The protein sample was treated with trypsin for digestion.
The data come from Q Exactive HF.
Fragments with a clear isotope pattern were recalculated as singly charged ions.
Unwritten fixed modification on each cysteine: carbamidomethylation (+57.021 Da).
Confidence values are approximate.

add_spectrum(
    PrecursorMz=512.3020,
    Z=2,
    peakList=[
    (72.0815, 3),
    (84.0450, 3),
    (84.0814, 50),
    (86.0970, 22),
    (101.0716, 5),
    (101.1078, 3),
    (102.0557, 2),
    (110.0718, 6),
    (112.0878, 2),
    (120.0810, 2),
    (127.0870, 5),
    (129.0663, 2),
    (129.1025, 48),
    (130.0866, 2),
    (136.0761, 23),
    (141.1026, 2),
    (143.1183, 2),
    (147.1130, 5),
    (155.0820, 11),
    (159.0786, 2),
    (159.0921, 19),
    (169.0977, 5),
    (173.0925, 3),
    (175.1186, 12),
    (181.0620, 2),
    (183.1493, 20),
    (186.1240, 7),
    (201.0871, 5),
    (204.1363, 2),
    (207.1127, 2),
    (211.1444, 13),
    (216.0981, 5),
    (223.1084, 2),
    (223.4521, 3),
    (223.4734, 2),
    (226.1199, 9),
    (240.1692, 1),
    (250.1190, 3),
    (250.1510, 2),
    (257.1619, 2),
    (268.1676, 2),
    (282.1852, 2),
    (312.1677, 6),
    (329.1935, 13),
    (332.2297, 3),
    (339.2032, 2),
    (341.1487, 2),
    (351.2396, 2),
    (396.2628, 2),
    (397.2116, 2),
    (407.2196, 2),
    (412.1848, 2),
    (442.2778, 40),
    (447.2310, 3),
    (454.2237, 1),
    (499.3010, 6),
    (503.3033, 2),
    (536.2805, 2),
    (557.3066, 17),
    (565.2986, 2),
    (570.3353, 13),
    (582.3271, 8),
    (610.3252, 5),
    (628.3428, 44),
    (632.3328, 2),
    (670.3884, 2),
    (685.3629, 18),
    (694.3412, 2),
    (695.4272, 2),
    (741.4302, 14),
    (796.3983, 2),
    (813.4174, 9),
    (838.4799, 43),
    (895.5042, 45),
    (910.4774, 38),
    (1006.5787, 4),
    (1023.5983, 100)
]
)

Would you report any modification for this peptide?
The answer is no.

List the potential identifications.
KGPLADLPGR, 99%

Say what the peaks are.
- Imm-K-NH3, 84.08
- Imm-L/I, 86.10
- a1, 101.11
- Imm-R-NH3, 112.09
- b2-NH3, 169.10
- y1, 175.12
- b2, 186.12
- internal GPL, 268.17
- y3-NH3, 312.17
- y3, 329.19
- b7-H2O++, 339.20
- b4, 396.26
- internal PLAD, 397.21
- y4, 442.28
- parent-H2O++, 503.30
- y5, 557.31
- b6-NH3, 565.30
- b6, 582.33
- y6-H2O, 610.33
- y6, 628.34
- y7, 741.43
- y8, 838.48
- y9, 895.50
- parent, 1023.60

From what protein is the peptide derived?
RRM domain-containing protein (BJF96_g1569, A0AA44WSU0), residues 179 to 188; the same sequence is also encoded elsewhere (other genes: 1).